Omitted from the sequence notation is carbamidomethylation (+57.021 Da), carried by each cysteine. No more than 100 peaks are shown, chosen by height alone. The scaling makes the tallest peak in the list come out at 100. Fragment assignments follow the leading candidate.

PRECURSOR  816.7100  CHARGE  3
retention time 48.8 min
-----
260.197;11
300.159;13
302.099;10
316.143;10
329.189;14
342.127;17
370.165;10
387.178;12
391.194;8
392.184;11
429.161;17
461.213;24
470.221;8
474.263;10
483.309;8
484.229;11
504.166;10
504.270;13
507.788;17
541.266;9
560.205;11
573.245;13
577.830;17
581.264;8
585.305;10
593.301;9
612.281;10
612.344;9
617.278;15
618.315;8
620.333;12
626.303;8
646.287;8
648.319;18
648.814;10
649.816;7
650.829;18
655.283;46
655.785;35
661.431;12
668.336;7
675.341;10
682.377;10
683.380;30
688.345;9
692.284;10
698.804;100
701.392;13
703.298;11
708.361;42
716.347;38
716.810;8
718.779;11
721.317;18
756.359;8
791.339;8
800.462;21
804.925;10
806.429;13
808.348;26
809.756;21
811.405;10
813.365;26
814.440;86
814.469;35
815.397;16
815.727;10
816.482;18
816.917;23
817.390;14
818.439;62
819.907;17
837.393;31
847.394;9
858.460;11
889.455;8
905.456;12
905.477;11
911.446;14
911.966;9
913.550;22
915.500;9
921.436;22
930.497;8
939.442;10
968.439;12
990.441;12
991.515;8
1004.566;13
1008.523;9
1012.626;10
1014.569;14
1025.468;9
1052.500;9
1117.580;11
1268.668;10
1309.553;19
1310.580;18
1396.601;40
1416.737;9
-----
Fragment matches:
260.197 → y2+ +IK
504.270 → y4+ +ED
708.361 → y6+ +GF
837.393 → y7+ +E
968.439 → y8+ +M
1309.553 → y11+ +PDE
655.283 → y11++
1396.601 → y12+ +S
698.804 → y12++
939.442 → b10+
646.287 → y11-H2O++
721.317 → b8-H2O+
808.348 → b9-H2O+
921.436 → b10-H2O+
911.446 → a10+
429.161 → SPDE internal
655.785 → y11++ iso1
Sequence: AYSSGSSVSLISPDEMEGFEDIK - 0.90
Formula: C105H162N24O41S
Precursor mass error: +1.3 ppm
Share of listed intensity explained: 28%
Bonds covered: 8 of 22
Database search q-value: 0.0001
Order taken from the database: A1-L10, P13-E15, G18-F19, E20-D21, I22-K23

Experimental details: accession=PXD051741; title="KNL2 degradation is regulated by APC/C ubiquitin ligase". The biological source of the sample is Arabidopsis thaliana. Sample conditions: extract: IgG bead affinity purification, in-gel tryptic digest. enzyme=trypsin. Analysis was carried out on maXis.